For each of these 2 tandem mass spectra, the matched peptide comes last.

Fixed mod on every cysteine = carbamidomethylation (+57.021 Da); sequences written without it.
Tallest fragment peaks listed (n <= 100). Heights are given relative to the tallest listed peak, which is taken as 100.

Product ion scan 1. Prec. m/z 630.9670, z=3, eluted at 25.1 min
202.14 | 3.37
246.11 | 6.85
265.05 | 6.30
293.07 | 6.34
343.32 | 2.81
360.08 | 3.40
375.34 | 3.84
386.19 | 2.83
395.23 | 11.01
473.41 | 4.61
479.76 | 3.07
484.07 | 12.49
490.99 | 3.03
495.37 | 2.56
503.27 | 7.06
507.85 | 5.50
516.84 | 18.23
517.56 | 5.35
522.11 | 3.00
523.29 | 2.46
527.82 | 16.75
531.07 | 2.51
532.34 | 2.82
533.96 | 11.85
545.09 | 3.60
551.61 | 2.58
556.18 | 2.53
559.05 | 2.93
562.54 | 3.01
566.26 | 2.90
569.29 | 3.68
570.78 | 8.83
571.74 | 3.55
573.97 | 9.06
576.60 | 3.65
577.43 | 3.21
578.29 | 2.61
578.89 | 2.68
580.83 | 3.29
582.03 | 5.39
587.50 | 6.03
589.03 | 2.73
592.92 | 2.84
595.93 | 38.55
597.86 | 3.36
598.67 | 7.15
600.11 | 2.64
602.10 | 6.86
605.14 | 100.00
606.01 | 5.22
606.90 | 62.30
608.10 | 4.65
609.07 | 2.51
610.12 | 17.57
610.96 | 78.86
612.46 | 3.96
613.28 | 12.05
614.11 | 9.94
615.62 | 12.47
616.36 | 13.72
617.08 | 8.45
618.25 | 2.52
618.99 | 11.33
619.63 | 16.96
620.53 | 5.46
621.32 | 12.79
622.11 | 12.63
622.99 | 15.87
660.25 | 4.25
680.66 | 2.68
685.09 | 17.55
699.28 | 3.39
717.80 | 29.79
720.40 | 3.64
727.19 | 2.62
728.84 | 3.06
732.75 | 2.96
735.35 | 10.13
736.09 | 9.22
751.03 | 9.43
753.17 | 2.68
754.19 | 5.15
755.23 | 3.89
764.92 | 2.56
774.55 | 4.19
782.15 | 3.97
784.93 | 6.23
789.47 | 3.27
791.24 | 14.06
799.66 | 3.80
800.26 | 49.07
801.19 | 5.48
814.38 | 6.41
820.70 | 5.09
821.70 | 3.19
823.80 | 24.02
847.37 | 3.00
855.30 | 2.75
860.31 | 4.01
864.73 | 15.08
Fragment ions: 800.26 y14^2+, 823.80 b14^2+, 685.09 y12^2+, 864.73 y15^2+, 616.36 y11^2+, 613.28 y5-H2O, 533.96 y14^3+, 395.23 y7^2+, 735.35 y13^2+, 503.27 y4, 246.11 y2, 293.07 b2, 660.25 b5, 860.31 b7, 789.47 y7
Proposed peptide: YEETHAELEASQKEAR
Certainty: confident
PTMs: none
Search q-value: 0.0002
Stretches of unproven order: A6-E7, L8-E9, A10-Q12, K13-E14, A15-R16

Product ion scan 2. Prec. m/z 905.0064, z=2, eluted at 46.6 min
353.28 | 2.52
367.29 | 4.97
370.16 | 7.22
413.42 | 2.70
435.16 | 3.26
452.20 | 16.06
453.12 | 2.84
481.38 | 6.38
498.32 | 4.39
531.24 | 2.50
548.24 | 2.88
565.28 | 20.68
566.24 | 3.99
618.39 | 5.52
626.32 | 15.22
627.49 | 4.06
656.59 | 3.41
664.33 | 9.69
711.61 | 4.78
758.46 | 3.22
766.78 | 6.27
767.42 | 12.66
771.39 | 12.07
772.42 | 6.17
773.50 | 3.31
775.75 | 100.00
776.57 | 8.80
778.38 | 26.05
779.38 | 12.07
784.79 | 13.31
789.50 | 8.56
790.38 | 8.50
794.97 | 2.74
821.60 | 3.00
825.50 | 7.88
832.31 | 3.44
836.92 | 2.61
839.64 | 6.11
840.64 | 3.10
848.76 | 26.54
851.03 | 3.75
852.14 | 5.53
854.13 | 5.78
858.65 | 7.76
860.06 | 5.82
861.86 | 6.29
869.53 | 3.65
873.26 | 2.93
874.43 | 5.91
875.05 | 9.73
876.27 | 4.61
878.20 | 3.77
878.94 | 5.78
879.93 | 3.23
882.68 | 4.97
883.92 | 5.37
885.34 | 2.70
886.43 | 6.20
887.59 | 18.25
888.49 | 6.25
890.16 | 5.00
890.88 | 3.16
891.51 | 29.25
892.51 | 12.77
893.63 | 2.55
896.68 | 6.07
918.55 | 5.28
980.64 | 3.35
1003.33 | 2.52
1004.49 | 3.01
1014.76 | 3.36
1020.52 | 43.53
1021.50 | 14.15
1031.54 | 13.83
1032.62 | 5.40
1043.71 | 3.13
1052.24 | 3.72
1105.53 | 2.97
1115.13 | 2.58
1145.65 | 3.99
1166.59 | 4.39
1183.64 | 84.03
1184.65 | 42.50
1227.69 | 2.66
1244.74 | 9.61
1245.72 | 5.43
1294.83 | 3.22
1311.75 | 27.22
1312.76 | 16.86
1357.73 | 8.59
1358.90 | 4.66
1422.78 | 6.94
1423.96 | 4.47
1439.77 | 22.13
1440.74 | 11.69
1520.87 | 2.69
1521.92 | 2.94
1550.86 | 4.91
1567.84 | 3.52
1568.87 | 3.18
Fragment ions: 1183.64 y9, 1020.52 y8, 1184.65 y9 isotope, 891.51 y7, 1311.75 y10, 848.76 y13^2+, 778.38 y6, 1439.77 y11, 565.28 y4, 1312.76 y10 isotope, 452.20 y3, 626.32 b5, 1021.50 y8 isotope, 1031.54 b8, 892.51 y7 isotope, 771.39 b6-H2O, 779.38 y6 isotope, 1440.74 y11 isotope, 664.33 y5, 1244.74 b10, 1357.73 b11, 789.50 b6, 370.16 b3, 1422.78 y11-NH3, 481.38 b4-NH3, 874.43 y7-NH3, 1245.72 b10 isotope, 1032.62 b8 isotope, 918.55 b7, 1550.86 y12-NH3, 1358.90 b11 isotope, 1423.96 y11-NH3 isotope, 1166.59 y9-NH3, 498.32 b4, 627.49 b5 isotope, 1145.65 b9, 566.24 y4 isotope, 1567.84 y12, 435.16 y3-NH3, 1568.87 y12 isotope, 1521.92 b12 isotope, 548.24 y4-NH3, 453.12 y3 isotope, 1520.87 b12, 1227.69 b10-NH3, 353.28 b3-NH3
Proposed peptide: LKQQKYEINVLYNR
Certainty: confident
PTMs: none
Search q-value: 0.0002
Stretches of unproven order: N13-R14

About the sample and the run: The sample derives from Mus musculus. Peptides were generated by digestion with trypsin. Peptides were fragmented with CID and the spectra were recorded on LTQ Orbitrap Elite. Low-resolution MS/MS; allow 0.5 m/z on fragment masses.